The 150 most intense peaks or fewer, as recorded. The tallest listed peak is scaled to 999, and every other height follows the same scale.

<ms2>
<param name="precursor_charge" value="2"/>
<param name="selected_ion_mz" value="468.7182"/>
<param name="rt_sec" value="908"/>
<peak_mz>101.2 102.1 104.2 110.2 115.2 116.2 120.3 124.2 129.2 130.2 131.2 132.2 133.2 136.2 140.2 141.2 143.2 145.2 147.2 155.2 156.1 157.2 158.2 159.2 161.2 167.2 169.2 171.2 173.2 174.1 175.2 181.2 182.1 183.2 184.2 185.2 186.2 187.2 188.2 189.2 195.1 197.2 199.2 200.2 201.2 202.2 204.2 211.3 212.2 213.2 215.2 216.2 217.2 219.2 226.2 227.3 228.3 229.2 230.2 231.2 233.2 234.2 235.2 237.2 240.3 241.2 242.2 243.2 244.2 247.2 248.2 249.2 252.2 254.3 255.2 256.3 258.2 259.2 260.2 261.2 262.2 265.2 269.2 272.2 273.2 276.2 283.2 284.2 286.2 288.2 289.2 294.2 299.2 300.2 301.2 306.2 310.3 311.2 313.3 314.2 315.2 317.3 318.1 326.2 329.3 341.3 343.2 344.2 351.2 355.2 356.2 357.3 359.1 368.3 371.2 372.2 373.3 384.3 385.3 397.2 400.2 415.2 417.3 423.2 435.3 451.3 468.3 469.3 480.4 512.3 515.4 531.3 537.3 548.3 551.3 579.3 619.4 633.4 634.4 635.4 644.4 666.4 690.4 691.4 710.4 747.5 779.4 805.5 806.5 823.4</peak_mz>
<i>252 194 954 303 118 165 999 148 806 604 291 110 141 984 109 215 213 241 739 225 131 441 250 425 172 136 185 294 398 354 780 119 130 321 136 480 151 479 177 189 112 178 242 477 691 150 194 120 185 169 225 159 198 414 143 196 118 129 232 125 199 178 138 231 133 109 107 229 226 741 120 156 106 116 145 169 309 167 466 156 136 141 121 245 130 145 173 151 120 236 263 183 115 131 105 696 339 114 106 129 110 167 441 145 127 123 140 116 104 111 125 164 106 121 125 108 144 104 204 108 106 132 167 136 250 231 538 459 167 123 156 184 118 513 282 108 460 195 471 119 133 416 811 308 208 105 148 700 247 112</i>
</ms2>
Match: MDAALEMR (confidence 0.99)
Share of listed intensity explained: 21%; Source protein: Acetyltransferase component of pyruvate dehydrogenase complex (LOC100576646, A0A7M7MQF4); Protein positions: 309-316; Taxon: Apis mellifera; Observed mass: 935.422 Da; Residues the ladder does not order: none
Explained peaks: 157.2 -> y1-H2O, 175.2 -> y1, 219.2 -> a2, 247.2 -> b2, 288.2 -> y2-H2O, 300.2 -> b3-H2O, 306.2 -> y2, 310.3 -> y5++, 318.1 -> b3, 371.2 -> b4-H2O, 435.3 -> y3, 548.3 -> y4, 619.4 -> y5, 690.4 -> y6, 691.4 -> y6 isotope, 805.5 -> y7, 806.5 -> y7 isotope

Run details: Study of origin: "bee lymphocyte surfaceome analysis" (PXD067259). Sample from Apis mellifera. Recorded for this sample: material: hemocytes; extract: cell-surface tryptic shaving peptides. Digestion protease: trypsin. Tandem mass spectra were obtained on Orbitrap Exploris 240 by means of HCD fragmentation. Fragments were measured at unit resolution, so match them within 0.5 m/z.